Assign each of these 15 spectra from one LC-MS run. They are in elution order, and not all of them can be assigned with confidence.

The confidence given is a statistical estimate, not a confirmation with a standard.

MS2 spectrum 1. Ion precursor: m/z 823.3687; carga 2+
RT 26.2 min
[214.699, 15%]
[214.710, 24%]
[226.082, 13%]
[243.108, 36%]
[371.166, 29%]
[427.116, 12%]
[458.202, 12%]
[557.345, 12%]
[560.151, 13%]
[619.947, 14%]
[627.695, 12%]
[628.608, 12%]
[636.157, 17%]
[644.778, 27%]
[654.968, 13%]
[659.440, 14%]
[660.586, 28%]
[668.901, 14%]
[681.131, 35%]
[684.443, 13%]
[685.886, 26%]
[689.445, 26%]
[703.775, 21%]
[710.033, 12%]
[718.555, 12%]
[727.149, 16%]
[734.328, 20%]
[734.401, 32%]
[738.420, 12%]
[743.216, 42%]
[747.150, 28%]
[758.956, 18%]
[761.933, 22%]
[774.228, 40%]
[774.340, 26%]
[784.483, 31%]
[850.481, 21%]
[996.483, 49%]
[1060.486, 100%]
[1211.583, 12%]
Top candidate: NQQSQPSGQSPQGM[Oxidation]R
Probability correct: 0.90
Matched peaks: b2-NH3 = 226.082; b2 = 243.108; b3 = 371.166; b4 = 458.202; y10-CH4SO = 996.483; y10 = 1060.486; y12-CH4SO = 1211.583

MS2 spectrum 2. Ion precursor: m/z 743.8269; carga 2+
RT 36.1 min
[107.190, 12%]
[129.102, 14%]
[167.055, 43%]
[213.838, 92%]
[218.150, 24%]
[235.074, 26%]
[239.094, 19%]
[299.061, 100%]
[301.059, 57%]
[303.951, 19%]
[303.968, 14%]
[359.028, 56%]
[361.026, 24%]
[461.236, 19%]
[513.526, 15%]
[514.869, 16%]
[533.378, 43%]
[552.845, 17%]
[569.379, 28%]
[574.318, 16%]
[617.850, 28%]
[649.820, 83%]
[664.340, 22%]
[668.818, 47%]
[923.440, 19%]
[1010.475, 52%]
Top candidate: M[Oxidation]SGGQSGYELNEAK
Probability correct: 0.90
Matched peaks: y1-H2O = 129.102; y2 = 218.150; b2 = 235.074; y4 = 461.236; y5 = 574.318; y8 = 923.440; y9 = 1010.475

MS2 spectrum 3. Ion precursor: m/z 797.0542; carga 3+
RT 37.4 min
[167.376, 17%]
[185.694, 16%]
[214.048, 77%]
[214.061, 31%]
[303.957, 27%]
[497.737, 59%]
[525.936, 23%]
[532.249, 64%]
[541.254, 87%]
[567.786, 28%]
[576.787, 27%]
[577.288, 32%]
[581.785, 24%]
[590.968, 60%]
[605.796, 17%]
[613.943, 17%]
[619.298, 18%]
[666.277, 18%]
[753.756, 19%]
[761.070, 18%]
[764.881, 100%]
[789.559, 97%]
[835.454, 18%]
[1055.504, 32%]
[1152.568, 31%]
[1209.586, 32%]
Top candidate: RQLSHDQESVGPPSLDGQHSSK
Probability correct: 0.60
Matched peaks: b8++ = 497.737; b9-H2O++ = 532.249; b9++ = 541.254; y11-H2O++ = 567.786; y11++ = 576.787; y11++ isotope = 577.288; b10-H2O++ = 581.785; b11++ = 619.298; y10 = 1055.504; y11 = 1152.568; y12 = 1209.586

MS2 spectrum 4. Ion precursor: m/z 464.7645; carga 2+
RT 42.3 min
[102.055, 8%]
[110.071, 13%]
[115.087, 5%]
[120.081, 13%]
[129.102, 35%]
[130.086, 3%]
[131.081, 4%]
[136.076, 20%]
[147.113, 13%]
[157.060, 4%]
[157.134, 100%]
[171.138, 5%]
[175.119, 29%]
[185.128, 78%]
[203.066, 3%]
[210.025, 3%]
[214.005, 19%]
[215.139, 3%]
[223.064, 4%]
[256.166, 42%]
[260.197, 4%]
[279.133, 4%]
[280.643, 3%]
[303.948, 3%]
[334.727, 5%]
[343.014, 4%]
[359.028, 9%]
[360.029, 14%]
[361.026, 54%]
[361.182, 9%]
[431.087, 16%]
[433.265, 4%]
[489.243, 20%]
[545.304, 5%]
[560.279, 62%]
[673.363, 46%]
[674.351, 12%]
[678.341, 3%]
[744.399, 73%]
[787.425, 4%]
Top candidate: ALALAQADR
Probability correct: 0.99
Matched peaks: a2 = 157.134; y1 = 175.119; b2 = 185.128; b3 = 256.166; y5++ = 280.643; y3 = 361.182; y4 = 489.243; y5 = 560.279; y6 = 673.363; y7 = 744.399

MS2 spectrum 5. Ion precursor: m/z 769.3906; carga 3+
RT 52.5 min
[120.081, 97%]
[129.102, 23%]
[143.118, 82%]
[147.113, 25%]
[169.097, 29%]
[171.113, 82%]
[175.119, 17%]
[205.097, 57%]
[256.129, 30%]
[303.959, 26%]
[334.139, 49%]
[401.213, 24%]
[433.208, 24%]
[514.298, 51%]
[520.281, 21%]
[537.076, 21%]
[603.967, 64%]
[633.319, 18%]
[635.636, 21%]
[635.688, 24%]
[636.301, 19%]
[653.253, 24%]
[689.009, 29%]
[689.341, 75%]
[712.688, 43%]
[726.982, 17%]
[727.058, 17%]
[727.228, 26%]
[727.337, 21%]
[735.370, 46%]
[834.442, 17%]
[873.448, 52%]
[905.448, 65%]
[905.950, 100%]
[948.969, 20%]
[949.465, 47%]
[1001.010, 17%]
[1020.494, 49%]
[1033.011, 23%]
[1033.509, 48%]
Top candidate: GIAPASPM[Oxidation]LGNAGNPNKADIPER
Probability correct: 0.90
Matched peaks: a2 = 143.118; b2 = 171.113; y1 = 175.119; int PAS = 256.129; y3 = 401.213; y4 = 514.298; y9++ = 520.281; y20+++ = 689.009; y13-H2O++ = 689.341; y21+++ = 712.688; y17-CH4SO++ = 873.448; y17++ = 905.448; y17++ isotope = 905.950; y18++ = 948.969; y20-CH4SO++ = 1001.010; y20++ = 1033.011; y20++ isotope = 1033.509

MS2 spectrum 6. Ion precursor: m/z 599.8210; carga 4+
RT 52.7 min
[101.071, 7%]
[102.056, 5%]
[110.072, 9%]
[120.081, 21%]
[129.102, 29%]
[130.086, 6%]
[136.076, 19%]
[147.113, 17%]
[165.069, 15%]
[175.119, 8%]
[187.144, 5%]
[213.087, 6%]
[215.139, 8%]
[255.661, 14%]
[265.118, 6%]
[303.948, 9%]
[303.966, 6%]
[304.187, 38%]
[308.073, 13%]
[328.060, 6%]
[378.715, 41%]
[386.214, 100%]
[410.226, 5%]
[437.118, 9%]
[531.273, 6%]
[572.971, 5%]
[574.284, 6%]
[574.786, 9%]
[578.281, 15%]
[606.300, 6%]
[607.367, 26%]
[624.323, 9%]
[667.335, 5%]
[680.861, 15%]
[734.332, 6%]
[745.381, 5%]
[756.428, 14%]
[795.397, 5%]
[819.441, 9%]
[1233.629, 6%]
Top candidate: INEEISVKHLPSTEPDPHVVR
Probability correct: 0.90
Matched peaks: immonium E = 102.056; immonium H = 110.072; y1 = 175.119; y4++ = 255.661; y5++ = 304.187; y7++ = 410.226; y5 = 607.367; y7 = 819.441; y11 = 1233.629

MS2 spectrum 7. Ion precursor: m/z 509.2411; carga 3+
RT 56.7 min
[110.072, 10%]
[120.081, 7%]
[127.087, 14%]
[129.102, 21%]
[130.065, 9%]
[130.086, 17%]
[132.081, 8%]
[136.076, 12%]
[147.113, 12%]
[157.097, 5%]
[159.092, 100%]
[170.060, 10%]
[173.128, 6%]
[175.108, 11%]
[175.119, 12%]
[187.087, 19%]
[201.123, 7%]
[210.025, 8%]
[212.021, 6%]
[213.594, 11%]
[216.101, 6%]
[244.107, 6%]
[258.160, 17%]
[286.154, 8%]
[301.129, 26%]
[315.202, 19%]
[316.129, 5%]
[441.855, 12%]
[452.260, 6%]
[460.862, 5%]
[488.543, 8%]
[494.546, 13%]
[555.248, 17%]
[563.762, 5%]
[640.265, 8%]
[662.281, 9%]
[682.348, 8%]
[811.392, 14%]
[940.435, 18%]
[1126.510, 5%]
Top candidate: GGWVWEETEHPAK
Probability correct: 0.99
Matched peaks: immonium H = 110.072; y1-H2O = 129.102; y1-NH3 = 130.086; y1 = 147.113; immonium W = 159.092; y2-NH3 = 201.123; int GW = 244.107; int WV-CO = 258.160; int WV = 286.154; b3 = 301.129; y3 = 315.202; int WE = 316.129; y4 = 452.260; y9-NH3++ = 555.248; y9++ = 563.762; y6 = 682.348; y7 = 811.392; y8 = 940.435; y9 = 1126.510

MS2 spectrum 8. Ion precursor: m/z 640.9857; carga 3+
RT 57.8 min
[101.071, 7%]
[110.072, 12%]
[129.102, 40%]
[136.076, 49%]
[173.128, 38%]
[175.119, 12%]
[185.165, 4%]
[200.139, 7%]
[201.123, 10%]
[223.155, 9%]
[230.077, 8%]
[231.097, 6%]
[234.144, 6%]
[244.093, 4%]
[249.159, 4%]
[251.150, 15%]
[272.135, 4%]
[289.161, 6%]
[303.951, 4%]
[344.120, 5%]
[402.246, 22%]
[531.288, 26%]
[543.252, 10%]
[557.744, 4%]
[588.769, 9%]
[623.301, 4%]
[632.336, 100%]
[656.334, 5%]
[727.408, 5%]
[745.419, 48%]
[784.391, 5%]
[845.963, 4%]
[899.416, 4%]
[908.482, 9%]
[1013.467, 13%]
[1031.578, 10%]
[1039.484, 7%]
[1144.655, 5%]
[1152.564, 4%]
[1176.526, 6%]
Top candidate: AKNNDLQDNYLTELNR
Probability correct: 0.99
Matched peaks: immonium Q = 101.071; immonium Y = 136.076; y1 = 175.119; b2 = 200.139; int ND = 230.077; int TE = 231.097; int QD = 244.093; y2 = 289.161; int NND = 344.120; y3 = 402.246; y4 = 531.288; b5 = 543.252; b10++ = 588.769; y5 = 632.336; b6 = 656.334; y6-H2O = 727.408; y6 = 745.419; b7 = 784.391; b8 = 899.416; y7 = 908.482; b9 = 1013.467; b10 = 1176.526

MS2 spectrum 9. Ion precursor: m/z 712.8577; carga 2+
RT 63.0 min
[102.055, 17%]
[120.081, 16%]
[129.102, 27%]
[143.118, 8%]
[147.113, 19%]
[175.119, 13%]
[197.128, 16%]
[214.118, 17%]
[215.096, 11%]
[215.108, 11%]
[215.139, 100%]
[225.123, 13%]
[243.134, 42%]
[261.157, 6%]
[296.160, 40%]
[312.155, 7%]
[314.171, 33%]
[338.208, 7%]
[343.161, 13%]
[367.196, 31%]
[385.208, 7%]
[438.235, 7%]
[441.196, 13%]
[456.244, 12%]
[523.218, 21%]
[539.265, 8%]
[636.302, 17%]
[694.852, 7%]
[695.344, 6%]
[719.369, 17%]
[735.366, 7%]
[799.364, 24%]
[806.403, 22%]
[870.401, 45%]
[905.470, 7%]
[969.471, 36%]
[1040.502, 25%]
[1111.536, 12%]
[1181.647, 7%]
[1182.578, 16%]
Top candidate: EIAAAVAYIM[Oxidation]DNK
Probability correct: 0.99
Matched peaks: a1 = 102.055; y1-H2O = 129.102; y1 = 147.113; int AAA = 214.118; a2 = 215.139; b2-H2O = 225.123; b2 = 243.134; y2 = 261.157; b3-H2O = 296.160; b3 = 314.171; b4-H2O = 367.196; b4 = 385.208; b5-H2O = 438.235; b5 = 456.244; y4 = 523.218; y5 = 636.302; y6-CH4SO = 735.366; y6 = 799.364; y7-CH4SO = 806.403; y7 = 870.401; y8-CH4SO = 905.470; y8 = 969.471; y9 = 1040.502; y10 = 1111.536; y11 = 1182.578

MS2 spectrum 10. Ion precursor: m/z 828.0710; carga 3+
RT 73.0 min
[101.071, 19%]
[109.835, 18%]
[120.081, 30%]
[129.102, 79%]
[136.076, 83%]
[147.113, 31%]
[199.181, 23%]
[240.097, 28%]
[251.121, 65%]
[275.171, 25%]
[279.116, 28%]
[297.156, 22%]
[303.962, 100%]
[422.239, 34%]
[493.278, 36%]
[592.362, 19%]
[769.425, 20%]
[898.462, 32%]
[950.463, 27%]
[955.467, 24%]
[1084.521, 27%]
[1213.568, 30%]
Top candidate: LLSTVDQESPAQEDAEYLAFQK
Probability correct: 0.90
Matched peaks: immonium Q = 101.071; immonium F = 120.081; y1-H2O = 129.102; immonium Y = 136.076; y1 = 147.113; a2 = 199.181; y2 = 275.171; int PAQ = 297.156; y3 = 422.239; y4 = 493.278; y6 = 769.425; y7 = 898.462; b9-H2O = 955.467; y9 = 1084.521; y10 = 1213.568

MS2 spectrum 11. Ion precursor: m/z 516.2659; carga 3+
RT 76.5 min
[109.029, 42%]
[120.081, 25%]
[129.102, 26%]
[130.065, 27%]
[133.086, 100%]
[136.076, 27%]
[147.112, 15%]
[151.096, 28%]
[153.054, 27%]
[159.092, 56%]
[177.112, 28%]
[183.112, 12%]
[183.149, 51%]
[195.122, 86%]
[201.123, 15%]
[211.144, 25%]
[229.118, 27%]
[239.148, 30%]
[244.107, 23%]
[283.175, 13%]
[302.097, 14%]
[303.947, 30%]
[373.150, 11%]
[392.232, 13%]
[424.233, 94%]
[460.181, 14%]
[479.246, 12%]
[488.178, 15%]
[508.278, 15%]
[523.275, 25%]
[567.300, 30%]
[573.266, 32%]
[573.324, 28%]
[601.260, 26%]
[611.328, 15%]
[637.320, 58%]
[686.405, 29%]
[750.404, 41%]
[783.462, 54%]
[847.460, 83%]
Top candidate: LDEGWVPLETM[Oxidation]IK
Probability correct: 0.99
Matched peaks: y1-H2O = 129.102; y1 = 147.112; immonium W = 159.092; a2 = 201.123; b2 = 229.118; int DEG = 302.097; int EGW = 373.150; y7-CH4SO++ = 392.232; y7++ = 424.233; int DEGW = 488.178; y4 = 508.278; a5 = 573.266; y5-CH4SO = 573.324; b5 = 601.260; y5 = 637.320; y6-CH4SO = 686.405; y6 = 750.404; y7-CH4SO = 783.462; y7 = 847.460

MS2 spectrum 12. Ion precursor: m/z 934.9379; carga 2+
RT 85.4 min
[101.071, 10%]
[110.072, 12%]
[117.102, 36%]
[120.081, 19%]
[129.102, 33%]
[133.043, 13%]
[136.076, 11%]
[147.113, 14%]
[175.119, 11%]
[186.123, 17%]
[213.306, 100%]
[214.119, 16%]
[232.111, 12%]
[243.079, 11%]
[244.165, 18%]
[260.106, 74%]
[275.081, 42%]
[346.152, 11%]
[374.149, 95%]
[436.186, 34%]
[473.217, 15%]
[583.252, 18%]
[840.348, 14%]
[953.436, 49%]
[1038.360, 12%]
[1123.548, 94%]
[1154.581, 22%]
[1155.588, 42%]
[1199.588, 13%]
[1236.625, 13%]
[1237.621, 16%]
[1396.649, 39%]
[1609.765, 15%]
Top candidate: VC[Carbamidomethyl]NVC[Carbamidomethyl]LGILQEFC[Carbamidomethyl]EK
Probability correct: 0.99
Matched peaks: immonium Q = 101.071; immonium F = 120.081; y1-H2O = 129.102; immonium C(cam) = 133.043; y1 = 147.113; int NV-CO = 186.123; int NV = 214.119; a2 = 232.111; b2 = 260.106; int C[Carbamidomethyl]N = 275.081; a3 = 346.152; b3 = 374.149; y3 = 436.186; b4 = 473.217; y4 = 583.252; y6 = 840.348; y7 = 953.436; y9 = 1123.548; y10 = 1236.625; y10 isotope = 1237.621; y11 = 1396.649; y13 = 1609.765

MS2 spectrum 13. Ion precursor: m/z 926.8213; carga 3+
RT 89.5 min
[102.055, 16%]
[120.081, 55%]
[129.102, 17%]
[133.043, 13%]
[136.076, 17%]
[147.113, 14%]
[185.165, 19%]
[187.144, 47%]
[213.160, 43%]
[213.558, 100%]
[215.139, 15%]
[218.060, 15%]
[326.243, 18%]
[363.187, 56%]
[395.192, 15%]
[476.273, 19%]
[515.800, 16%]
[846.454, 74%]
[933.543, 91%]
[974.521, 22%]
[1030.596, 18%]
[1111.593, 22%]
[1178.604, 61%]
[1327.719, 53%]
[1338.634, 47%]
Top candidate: LVILIHEDPPAELC[Carbamidomethyl]GFQGAELLSEK
Probability correct: 0.99
Matched peaks: immonium E = 102.055; immonium F = 120.081; y1-H2O = 129.102; immonium C(cam) = 133.043; y1 = 147.113; a2 = 185.165; b2 = 213.160; int C[Carbamidomethyl]G = 218.060; b3 = 326.243; y3 = 363.187; int PPAE = 395.192; y4 = 476.273; b9++ = 515.800; y8 = 846.454; b8 = 933.543; y9 = 974.521; b9 = 1030.596; y11 = 1178.604; b12 = 1327.719; y12 = 1338.634

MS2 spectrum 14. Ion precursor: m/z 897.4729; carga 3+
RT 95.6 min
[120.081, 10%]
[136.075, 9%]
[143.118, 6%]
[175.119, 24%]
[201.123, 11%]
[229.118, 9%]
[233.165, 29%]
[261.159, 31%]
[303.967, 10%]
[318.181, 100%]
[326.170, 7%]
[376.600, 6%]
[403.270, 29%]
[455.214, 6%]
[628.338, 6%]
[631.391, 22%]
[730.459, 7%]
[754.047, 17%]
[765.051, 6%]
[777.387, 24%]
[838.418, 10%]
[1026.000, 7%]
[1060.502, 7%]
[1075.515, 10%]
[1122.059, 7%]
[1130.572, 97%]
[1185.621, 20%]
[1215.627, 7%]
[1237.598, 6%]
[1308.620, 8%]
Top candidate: IFGIPLDELQQGGHPDNEVPFIVR
Probability correct: 0.90
Matched peaks: immonium F = 120.081; y1 = 175.119; int LD-CO = 201.123; int LD = 229.118; a2 = 233.165; b2 = 261.159; b3 = 318.181; int PLD = 326.170; int PLDE = 455.214; y5 = 631.391; y6 = 730.459; y15-NH3++ = 838.418; y20-NH3++ = 1122.059; y20++ = 1130.572; y10 = 1185.621; y22++ = 1215.627

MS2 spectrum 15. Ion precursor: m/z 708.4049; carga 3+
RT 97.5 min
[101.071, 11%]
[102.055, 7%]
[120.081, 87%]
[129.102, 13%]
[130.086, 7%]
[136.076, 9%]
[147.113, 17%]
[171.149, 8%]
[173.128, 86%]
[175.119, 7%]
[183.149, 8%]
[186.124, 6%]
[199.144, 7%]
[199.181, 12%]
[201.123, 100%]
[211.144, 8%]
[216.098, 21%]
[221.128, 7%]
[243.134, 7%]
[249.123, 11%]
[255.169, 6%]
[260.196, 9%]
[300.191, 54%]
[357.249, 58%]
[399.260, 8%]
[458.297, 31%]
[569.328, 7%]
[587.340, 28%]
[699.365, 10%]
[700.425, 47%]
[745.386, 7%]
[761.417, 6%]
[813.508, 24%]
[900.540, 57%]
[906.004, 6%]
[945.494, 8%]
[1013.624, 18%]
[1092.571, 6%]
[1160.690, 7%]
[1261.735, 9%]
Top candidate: SLVVSQFTTFLSLIETPLK
Probability correct: 0.99
Matched peaks: immonium Q = 101.071; immonium E = 102.055; immonium F = 120.081; y1-H2O = 129.102; y1-NH3 = 130.086; y1 = 147.113; int VV-CO = 171.149; a2 = 173.128; int PL-CO = 183.149; int VV = 199.144; b2 = 201.123; int PL = 211.144; int SQ = 216.098; int FT-CO = 221.128; int IE = 243.134; int FT = 249.123; y2 = 260.196; b3 = 300.191; y3 = 357.249; b4 = 399.260; y4 = 458.297; y5-H2O = 569.328; y5 = 587.340; y6 = 700.425; b7 = 761.417; y7 = 813.508; y8 = 900.540; y9 = 1013.624; b10-H2O = 1092.571; y10 = 1160.690; y11 = 1261.735

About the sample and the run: Sample: Mus musculus. Sample details: strain: mHippoE-2; material: hippocampal cell line lysate; extract: RNA pulldown, streptavidin-agarose, biotin elution. For digestion, trypsin was used. Acquisition instrument: Q Exactive HF.